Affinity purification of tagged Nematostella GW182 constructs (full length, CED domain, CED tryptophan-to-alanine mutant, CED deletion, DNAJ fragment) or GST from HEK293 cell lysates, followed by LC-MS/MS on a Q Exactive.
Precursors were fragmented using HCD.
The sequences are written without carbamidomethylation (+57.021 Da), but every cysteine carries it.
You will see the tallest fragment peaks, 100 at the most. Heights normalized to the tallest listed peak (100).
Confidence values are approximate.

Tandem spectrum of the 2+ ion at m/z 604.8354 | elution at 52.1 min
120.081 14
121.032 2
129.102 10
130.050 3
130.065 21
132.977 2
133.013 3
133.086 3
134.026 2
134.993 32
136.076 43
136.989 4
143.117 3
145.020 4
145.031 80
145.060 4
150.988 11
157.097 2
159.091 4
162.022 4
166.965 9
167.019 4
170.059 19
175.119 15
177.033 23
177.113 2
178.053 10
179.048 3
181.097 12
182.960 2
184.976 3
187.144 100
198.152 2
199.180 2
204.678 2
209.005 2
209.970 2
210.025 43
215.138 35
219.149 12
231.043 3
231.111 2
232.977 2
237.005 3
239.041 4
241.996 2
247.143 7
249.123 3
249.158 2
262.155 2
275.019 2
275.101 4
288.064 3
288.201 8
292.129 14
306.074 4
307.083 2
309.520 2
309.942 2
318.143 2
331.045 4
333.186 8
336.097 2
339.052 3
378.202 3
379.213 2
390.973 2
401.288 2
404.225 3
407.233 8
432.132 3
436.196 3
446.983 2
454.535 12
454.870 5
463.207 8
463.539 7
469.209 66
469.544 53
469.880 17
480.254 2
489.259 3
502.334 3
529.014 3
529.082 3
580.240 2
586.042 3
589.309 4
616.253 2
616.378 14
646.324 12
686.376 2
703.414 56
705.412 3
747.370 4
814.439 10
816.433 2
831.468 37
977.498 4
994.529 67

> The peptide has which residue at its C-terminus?
R, arginine.

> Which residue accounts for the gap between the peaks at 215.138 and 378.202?
The gap is 163.064, which matches tyrosine (Y), residue mass 163.063.

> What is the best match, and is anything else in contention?
TLYQSNTILR (99%)

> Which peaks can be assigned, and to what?
- y1, 175.119
- y2, 288.201
- y3, 401.288
- y4, 502.334
- y5, 616.378
- y6, 703.414
- y7, 831.468
- y8, 994.529
- b2, 215.138
- b3, 378.202
- y6-NH3, 686.376
- y7-NH3, 814.439
- y7-H2O^2, 407.233
- y8-NH3, 977.498
- y8-NH3^2, 489.259
- a2, 187.144
- Y immonium, 136.076

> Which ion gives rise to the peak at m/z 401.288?
At m/z 401.288: y3, corresponding to the last 3 residues (ILR), charge 1+.

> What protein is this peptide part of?
Glutathione S-transferase P (GSTP1, P09211), residues 62 to 71.